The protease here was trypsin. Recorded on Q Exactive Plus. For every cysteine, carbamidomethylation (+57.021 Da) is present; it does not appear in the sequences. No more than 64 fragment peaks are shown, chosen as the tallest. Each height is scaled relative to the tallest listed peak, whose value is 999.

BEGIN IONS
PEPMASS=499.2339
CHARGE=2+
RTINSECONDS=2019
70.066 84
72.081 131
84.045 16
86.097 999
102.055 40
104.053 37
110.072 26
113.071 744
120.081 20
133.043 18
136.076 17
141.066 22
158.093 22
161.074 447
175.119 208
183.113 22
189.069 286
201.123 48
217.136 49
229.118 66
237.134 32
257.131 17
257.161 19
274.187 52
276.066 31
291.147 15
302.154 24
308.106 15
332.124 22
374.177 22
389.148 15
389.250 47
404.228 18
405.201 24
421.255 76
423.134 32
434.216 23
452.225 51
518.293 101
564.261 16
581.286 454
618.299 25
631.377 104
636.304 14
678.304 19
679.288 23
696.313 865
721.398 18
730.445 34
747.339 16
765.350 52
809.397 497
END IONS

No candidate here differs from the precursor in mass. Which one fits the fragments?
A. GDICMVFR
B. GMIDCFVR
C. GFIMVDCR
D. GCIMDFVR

B. Compare the matched b and y ions: 2 for A, 10 for B, 1 for C and 3 for D.

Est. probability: 0.99
Fragment annotation: immonium V (72.081), immonium L/I (86.097), immonium M (104.053), immonium F (120.081), immonium C(cam) (133.043), y1-17 (158.093), a2 (161.074), y1 (175.119), b2 (189.069), internal-ID-28 (201.123), internal-ID (229.118), y2-17 (257.161), y2 (274.187), internal-DC (276.066), y4^2 (291.147), b3 (302.154), internal-CF (308.106), internal-IDC (389.148), y3-17 (404.228), y6^2 (405.201), y3 (421.255), internal-DCF (423.134), y4-17 (564.261), y4 (581.286), y5-18 (678.304), y5-17 (679.288), y5 (696.313), y6 (809.397)